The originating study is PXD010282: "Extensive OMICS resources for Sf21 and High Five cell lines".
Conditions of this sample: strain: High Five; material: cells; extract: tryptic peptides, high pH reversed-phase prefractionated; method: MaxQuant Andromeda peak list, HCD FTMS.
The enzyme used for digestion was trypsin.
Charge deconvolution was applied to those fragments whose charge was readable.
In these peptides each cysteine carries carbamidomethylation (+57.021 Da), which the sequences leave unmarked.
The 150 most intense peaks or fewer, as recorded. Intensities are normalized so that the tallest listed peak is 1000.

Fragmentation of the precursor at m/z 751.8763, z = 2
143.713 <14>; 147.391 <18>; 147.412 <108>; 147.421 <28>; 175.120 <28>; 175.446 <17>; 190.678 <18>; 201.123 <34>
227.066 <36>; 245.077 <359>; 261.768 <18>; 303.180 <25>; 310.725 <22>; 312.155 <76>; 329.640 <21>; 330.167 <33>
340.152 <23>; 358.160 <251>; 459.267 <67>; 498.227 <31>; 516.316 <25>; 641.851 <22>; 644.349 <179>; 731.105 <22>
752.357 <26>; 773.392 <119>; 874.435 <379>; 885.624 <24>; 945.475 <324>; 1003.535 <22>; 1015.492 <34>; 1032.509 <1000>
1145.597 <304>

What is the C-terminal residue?
Arginine, i.e. R.

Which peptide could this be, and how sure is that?
EDIISATEGQGVQR
Assignment confidence: very high, 99%

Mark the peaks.
175.120 [y1 +R] | 303.180 [y2 +Q] | 459.267 [y4 +GV] | 644.349 [y6 +GQ] | 773.392 [y7 +E] | 874.435 [y8 +T] | 945.475 [y9 +A] | 1032.509 [y10 +S] | 1145.597 [y11 +I] | 245.077 [b2 +ED] | 358.160 [b3 +I] | 1015.492 [y10-NH3] | 227.066 [b2-H2O] | 340.152 [b3-H2O] | 330.167 [a3] | 201.123 [internal IS]

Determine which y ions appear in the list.
y1, y2, y4, y6, y7, y8, y9, y10 and y11.

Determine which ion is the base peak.
m/z 1032.509 is assigned as y10, that is, the last 10 residues (SATEGQGVQR), charge 1+.